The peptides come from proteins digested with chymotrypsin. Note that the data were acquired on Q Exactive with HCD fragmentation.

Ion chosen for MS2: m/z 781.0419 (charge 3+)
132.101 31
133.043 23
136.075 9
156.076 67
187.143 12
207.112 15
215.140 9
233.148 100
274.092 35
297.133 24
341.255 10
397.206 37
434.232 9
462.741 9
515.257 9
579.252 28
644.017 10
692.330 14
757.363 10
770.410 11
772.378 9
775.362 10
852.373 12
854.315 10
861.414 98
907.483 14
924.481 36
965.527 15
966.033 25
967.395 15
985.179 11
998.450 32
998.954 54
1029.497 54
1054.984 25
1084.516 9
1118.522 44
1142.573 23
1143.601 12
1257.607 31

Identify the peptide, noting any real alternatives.
KLVESSGC(cam)PALDC(cam)PESHQITL
Confidence: 99%

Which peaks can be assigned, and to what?
y2 at 233.148 | b8 at 861.414 | b10 at 1029.497 | b18++ isotope at 998.954 | internal-PALD at 397.206 | y8 at 924.481 | b18++ at 998.450 | y1 at 132.101 | b12 at 1257.607 | internal-PESHQ at 579.252 | b19++ at 1054.984 | b11 at 1142.573 | imm(C(cam)) at 133.043 | y12++ at 692.330 | precursor-NH3+++ at 775.362 | b3 at 341.255 | y8++ at 462.741 | y9 at 1084.516 | y2-H2O at 215.140 | b10++ at 515.257

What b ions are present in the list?
b3, b8, b10, b11, b12, b18 and b19.

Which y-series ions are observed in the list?
y1, y2, y8, y9 and y12.

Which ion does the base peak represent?
At m/z 233.148 the ion is y2, which denotes the last 2 residues (TL), charge 1+.

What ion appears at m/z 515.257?
It is b10++ at m/z 515.257: the first 10 residues (KLVESSGCPA), charge 2+.